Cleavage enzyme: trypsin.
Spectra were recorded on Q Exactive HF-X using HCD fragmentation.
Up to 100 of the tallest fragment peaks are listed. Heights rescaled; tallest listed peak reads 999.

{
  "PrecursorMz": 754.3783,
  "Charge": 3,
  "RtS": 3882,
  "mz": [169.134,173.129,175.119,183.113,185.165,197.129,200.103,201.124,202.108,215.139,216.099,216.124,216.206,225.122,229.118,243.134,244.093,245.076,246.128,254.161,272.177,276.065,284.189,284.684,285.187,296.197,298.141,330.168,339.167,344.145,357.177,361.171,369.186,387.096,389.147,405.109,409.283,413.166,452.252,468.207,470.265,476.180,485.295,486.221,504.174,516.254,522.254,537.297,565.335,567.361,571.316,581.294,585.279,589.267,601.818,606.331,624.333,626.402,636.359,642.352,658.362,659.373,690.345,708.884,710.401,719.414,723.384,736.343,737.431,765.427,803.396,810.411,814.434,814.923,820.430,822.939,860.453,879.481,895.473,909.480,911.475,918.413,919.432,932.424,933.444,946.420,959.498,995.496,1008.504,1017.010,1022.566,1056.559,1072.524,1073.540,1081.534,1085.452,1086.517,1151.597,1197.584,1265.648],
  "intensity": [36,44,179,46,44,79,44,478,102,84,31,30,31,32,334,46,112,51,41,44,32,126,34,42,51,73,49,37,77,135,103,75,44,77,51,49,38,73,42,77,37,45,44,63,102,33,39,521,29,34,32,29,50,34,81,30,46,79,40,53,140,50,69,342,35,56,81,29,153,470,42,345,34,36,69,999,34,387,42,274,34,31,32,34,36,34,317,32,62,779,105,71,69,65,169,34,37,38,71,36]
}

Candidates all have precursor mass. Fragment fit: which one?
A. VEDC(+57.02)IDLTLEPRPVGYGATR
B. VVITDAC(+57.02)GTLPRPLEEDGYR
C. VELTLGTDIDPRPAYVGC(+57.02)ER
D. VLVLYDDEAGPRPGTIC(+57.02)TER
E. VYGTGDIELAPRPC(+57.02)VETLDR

Best fit: A
Count of matched b and y ions: 17 for A, 4 for B, 4 for C, 3 for D and 3 for E.

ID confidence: 99%
Identified fragments: 169.134 int(PV-CO), 175.119 y1+, 197.129 int(PV), 201.124 a2+, 215.139 int(LT), 225.122 int(LE-H2O), 229.118 b2+, 243.134 int(LE), 245.076 int(ED), 254.161 int(PR), 276.065 int(DC(+57.02)), 330.168 int(DLT), 344.145 b3+, 387.096 int(EDC(+57.02)-H2O), 389.147 int(DC(+57.02)I), 405.109 int(EDC(+57.02)), 476.180 a4+, 504.174 b4+, 537.297 y10++, 601.818 y11++, 658.362 y12++, 708.884 y13++, 723.384 y7+, 765.427 y14++, 810.411 b14-H2O++, 814.434 y15-NH3++, 820.430 y8+, 822.939 y15++, 879.481 y16++, 946.420 b8+, 959.498 y17++, 1008.504 y18-NH3++, 1017.010 y18++, 1056.559 y10-NH3+, 1072.524 y19-H2O++, 1081.534 y19++